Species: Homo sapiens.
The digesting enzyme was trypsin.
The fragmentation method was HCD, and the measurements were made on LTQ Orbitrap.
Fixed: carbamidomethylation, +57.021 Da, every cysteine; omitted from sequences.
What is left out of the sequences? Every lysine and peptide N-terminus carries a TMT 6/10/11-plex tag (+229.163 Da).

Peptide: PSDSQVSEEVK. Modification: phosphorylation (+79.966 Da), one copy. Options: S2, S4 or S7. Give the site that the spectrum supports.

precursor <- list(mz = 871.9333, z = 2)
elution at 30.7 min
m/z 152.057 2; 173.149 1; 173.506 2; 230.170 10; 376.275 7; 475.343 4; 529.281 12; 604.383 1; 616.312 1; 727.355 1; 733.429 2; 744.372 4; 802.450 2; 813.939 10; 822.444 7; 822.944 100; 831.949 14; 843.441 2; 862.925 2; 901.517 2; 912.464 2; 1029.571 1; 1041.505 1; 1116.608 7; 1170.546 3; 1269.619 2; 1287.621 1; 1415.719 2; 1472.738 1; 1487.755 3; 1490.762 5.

It is S7, and not S4, that fits b5 at 744.372 and b6 at 843.441. With the modification on S7 there is a fit to b3 at 529.281, b5 at 744.372 and b6 at 843.441; with it on S2 there is not. Site assignment: S7 (PSDSQVS[+79.9663]EEVK).

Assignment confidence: confident, 99%
Labelled peaks:
prec-H3PO4++	822.94
b3	529.28
tag ion	230.17
y1	376.28
y8-H3PO4	1116.61
b5	744.37
y2	475.34
b9-H3PO4	1170.55
y5-H3PO4	802.45
y6-H3PO4	901.52
y4	733.43
b6	843.44
b10-H3PO4	1269.62
prec-H2O++	862.93
b7-H3PO4	912.46
y3	604.38
b8-H3PO4	1041.51
b4	616.31
y7-H3PO4	1029.57